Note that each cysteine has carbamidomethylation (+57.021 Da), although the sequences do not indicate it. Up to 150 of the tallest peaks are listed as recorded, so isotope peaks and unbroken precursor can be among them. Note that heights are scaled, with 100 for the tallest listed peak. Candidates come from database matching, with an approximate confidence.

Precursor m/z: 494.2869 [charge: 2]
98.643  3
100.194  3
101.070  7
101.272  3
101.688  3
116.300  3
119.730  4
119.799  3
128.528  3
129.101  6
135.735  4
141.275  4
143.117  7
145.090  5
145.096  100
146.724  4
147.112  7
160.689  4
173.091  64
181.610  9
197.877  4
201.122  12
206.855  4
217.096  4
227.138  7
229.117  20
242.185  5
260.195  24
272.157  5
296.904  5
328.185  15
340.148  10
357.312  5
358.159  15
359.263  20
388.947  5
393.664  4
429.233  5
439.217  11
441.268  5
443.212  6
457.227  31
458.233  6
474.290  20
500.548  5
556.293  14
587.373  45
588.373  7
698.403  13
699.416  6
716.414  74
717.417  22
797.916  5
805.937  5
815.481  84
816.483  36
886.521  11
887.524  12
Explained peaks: y1-H2O 129.10, a2 145.10, y1 147.11, b2 173.09, int(VE-CO) 201.12, int(VE) 229.12, y2-H2O 242.19, y2 260.20, b3 272.16, int(LDV) 328.19, int(ELD-H2O) 340.15, int(ELD) 358.16, y3 359.26, int(LDVL) 441.27, int(VELD) 457.23, int(VELD) M+1 458.23, y4 474.29, y5 587.37, y5 M+1 588.37, y6-H2O 698.40, y6 716.41, y6 M+1 717.42, y7 815.48, y7 M+1 816.48, y8 886.52, y8 M+1 887.52
First choice: TAVELDVLK
Estimated confidence: almost certain
Modified residues: none; Molecular formula: C44H78N10O15; Calculated mass: 986.5648 Da; Error: -5.6 ppm; Share of listed intensity explained: 81%; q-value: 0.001; Neutral mass: 986.559 Da; Cleavage: one end was not made by the enzyme; Order taken from the database: none

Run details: Digestion of the proteins employed trypsin. The fragmentation method was HCD, and the measurements were made on Orbitrap Fusion Lumos.